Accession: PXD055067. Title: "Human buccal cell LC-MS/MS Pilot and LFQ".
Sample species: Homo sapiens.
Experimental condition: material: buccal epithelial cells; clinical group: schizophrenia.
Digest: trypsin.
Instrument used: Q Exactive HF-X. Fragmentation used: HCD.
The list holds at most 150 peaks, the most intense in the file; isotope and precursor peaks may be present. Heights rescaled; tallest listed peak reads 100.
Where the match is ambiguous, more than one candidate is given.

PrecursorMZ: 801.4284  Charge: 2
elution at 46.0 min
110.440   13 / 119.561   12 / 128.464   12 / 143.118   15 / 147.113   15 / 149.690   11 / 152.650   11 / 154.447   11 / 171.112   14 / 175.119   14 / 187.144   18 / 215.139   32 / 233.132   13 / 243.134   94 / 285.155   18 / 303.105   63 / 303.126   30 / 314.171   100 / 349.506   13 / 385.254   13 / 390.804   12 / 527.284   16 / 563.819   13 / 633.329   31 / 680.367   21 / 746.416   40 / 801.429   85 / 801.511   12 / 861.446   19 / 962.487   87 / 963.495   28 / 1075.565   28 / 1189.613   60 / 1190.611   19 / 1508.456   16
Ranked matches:
* LEAVNITDLSENRK, probability 0.99
Molecular formula: C67H116N20O25; Calculated monoisotopic mass: 1600.8420 Da; Mass error: +0.1 ppm; Bonds covered: 9 of 13; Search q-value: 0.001; Source protein: Interleukin-1 receptor antagonist protein (IL1RN, P18510); Precursor neutral mass: 1600.842 Da; Cleavage: one end was not made by the enzyme
Interpreted peaks: 143.118 int(AV-CO), 147.113 y1, 171.112 int(AV), 215.139 a2, 243.134 b2, 285.155 int(AVN), 314.171 b3, 527.284 b5, 633.329 y5, 680.367 y12²⁺, 746.416 y6, 801.429 precursor²⁺, 861.446 y7, 962.487 y8, 963.495 y8 iso1, 1075.565 y9, 1189.613 y10, 1190.611 y10 iso1